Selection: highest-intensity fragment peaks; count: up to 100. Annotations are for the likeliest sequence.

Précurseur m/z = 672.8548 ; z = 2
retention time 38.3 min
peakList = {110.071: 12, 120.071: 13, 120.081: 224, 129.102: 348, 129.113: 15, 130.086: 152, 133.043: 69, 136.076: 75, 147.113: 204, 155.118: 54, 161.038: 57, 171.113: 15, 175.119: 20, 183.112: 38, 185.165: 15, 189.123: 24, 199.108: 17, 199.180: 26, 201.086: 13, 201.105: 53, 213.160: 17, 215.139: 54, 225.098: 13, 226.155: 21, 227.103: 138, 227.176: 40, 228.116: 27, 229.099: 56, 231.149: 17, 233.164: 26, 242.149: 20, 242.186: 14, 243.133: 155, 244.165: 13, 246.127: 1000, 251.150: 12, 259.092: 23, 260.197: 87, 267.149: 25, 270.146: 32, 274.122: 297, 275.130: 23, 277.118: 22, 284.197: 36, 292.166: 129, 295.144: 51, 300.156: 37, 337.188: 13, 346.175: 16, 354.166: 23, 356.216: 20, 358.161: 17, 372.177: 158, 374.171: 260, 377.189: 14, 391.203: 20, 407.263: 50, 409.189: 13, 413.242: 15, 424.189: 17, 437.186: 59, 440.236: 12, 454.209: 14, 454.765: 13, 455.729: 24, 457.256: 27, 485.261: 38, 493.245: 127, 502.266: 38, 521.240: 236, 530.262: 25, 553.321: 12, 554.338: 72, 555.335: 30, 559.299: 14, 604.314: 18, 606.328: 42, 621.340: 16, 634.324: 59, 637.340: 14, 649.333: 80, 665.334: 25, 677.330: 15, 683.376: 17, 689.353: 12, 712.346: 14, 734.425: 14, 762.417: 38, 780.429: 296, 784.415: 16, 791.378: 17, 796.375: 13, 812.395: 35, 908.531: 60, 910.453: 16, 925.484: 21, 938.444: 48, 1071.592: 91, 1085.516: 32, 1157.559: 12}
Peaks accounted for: {"immonium F": 120.08, "y(1)-H2O": 129.10, "y(1)-NH3": 130.09, "a(1)": 133.04, "immonium Y": 136.08, "y(1)": 147.11, "internal PE-CO": 199.11, "internal KP": 226.16, "internal PE": 227.10, "y(2)-H2O": 242.19, "a(2)": 246.13, "y(2)": 260.20, "internal FF-CO": 267.15, "b(2)": 274.12, "internal EF": 277.12, "internal YK": 292.17, "internal FF": 295.14, "internal PEF": 374.17, "y(3)": 407.26, "a(3)": 409.19, "internal EFF": 424.19, "b(3)": 437.19, "y(7)++": 454.77, "internal KPEF": 502.27, "internal PEFF": 521.24, "y(4)": 554.34, "internal PEFFI": 634.32, "y(5)": 683.38, "y(6)-H2O": 762.42, "y(6)": 780.43, "b(6)": 791.38, "y(7)": 908.53, "a(7)": 910.45, "b(7)": 938.44, "y(8)": 1071.59, "b(8)": 1085.52}
Best match: C(cam)IYKPEFFIK (confidence 0.99)
Formula: C66H97N13O15S
Calculated mass: 1343.6948 Da
Explained intensity: 69%
Backbone bonds with an ion: 8 of 9

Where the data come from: The sample: run type: standard. The data were collected using HCD fragmentation. Sample: chemically synthesised peptides.